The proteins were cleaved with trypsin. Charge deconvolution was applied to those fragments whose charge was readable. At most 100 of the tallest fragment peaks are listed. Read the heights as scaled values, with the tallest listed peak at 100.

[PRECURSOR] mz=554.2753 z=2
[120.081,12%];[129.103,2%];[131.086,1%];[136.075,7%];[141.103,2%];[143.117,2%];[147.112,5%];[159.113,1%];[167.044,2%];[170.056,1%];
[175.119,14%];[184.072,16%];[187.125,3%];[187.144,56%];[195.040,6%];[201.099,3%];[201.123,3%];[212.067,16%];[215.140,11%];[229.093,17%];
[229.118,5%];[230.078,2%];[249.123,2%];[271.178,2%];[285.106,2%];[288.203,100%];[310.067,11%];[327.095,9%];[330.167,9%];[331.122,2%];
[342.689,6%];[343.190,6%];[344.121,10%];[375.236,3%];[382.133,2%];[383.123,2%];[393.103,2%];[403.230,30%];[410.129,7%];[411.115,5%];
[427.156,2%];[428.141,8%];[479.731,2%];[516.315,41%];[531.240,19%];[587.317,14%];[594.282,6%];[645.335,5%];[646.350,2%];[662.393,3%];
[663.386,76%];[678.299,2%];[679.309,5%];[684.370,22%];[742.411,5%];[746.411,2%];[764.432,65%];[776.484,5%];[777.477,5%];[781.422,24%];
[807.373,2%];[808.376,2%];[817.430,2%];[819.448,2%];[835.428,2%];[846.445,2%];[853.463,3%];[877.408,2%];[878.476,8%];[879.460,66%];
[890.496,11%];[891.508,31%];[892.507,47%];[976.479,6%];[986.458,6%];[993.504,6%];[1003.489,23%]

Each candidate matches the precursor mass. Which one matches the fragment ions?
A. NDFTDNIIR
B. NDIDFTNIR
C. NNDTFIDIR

Choice C, NNDTFIDIR.

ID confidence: 0.99
Peak assignments:
immonium F 120.081
y1 175.119
a2 201.099
int(ID-CO) 201.123
b2-NH3 212.067
b2 229.093
int(ID) 229.118
int(ND) 230.078
int(TF) 249.123
y2-NH3 271.178
y2 288.203
b3-NH3 327.095
b3 344.121
y3 403.230
b4-H2O 427.156
b4-NH3 428.141
y4 516.315
y5 663.386
y6 764.432
y7 879.460
y8-NH3 976.479
y8 993.504